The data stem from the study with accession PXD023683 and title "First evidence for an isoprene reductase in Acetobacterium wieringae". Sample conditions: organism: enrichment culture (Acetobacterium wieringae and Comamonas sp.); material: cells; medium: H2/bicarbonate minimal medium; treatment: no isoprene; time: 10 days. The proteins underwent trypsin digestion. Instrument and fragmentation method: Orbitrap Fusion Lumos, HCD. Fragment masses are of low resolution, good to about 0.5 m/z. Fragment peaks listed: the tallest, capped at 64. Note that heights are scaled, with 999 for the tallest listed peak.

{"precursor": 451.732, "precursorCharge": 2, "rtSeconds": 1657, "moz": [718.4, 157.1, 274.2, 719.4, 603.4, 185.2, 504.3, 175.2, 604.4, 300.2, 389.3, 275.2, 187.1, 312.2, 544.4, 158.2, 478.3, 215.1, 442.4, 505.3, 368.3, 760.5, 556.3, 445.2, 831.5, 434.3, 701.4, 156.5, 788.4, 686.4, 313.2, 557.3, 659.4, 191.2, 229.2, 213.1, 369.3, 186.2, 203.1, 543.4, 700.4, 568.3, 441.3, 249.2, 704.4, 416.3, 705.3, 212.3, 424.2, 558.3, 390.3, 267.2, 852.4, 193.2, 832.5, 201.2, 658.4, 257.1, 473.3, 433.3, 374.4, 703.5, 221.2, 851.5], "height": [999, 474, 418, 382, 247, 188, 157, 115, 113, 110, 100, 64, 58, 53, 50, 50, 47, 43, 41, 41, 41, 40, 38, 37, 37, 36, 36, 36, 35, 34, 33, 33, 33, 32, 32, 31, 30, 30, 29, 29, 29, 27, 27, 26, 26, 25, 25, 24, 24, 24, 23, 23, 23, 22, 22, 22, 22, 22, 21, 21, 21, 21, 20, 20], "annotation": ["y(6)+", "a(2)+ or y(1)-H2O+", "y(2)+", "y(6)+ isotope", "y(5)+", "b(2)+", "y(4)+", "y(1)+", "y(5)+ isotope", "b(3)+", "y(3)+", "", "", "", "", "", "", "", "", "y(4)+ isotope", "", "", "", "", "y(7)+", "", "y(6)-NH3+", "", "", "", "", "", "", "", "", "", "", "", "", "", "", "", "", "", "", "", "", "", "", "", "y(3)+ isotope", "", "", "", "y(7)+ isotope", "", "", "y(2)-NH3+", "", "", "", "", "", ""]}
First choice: ALDVDDVR - 99%
Mods: none; Formula: C37H63N11O15; Monoisotopic mass: 901.4505 Da; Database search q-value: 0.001; Observed mass: 901.449 Da